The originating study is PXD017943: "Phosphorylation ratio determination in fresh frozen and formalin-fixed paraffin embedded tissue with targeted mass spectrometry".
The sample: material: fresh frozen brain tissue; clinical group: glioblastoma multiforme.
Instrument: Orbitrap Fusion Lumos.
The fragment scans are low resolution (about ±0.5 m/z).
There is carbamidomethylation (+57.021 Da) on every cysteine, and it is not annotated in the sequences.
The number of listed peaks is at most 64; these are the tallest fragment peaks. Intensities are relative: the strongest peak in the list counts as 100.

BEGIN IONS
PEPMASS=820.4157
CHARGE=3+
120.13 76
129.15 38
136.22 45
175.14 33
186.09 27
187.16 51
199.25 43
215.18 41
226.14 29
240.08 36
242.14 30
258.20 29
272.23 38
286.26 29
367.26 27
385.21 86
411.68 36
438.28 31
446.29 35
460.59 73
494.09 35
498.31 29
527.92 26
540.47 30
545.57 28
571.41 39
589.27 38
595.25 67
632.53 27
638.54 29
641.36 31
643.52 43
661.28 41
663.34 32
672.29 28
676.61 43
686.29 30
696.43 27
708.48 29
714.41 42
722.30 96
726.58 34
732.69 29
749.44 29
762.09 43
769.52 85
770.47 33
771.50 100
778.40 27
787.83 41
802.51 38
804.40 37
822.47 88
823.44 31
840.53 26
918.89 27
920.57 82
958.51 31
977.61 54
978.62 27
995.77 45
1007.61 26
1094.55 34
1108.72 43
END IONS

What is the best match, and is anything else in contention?
TPSPLVLEGTIEQSSPPLS[Phospho]PTTK - near certain, 98%

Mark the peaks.
b2 199.25; a3 or y5-98^2 258.20; b3 286.26; y4 446.29; y12^2 676.61; b7 or y6-18 708.48; y6 726.58; precursor-98^3 787.83; y8 920.57; b10-18 977.61; b10-18 M+1 978.62; b10 995.77; y9 1007.61; y10 1094.55; b11 1108.72

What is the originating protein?
Lymphocyte-specific protein 1 (LSP1, P33241), residues 175 to 197.